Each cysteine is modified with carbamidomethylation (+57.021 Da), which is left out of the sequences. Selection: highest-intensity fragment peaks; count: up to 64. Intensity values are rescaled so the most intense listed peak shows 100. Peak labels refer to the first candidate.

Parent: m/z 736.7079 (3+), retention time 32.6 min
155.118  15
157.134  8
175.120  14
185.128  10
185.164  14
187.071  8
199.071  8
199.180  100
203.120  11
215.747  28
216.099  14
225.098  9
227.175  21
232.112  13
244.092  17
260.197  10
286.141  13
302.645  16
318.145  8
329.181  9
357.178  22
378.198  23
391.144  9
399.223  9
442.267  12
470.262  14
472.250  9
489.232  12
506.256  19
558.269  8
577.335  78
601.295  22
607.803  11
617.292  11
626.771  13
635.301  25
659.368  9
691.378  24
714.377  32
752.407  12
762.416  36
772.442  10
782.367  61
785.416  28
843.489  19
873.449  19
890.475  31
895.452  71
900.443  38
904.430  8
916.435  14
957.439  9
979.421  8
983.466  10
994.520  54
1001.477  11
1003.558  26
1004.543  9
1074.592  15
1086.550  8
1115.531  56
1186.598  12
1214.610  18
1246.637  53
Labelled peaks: {"378.198": "y4", "506.256": "y5", "635.301": "y6", "782.367": "y7", "895.452": "y8", "994.520": "y9", "472.250": "b4", "601.295": "b5", "714.377": "b6", "785.416": "b7", "900.443": "b8", "1115.531": "b10", "558.269": "b10^2", "1214.610": "b11", "607.803": "b11^2", "489.232": "y5-NH3", "617.292": "y6-H2O", "1186.598": "a11"}
Proposed peptides:
1) VRTDEIADTNVVIFEQGSSK - 99%
Molecular formula: C94H154N26O35
Error: -2.3 ppm
Explained intensity: 38%
Bonds covered: 12 of 19
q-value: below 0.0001
Protein: T-complex protein 1 subunit theta (EmuJ_000683800, A0A068YAT9)
Organism: Echinococcus multilocularis
Observed mass: 2207.102 Da

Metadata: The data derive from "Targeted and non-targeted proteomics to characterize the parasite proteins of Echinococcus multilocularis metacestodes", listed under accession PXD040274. This sample is of Echinococcus multilocularis origin. The sample: material: metacestode vesicle tissue; method: nanoLC C18, Q Exactive, data-dependent label-free. The proteins were cleaved with trypsin. The spectra were recorded with HCD fragmentation.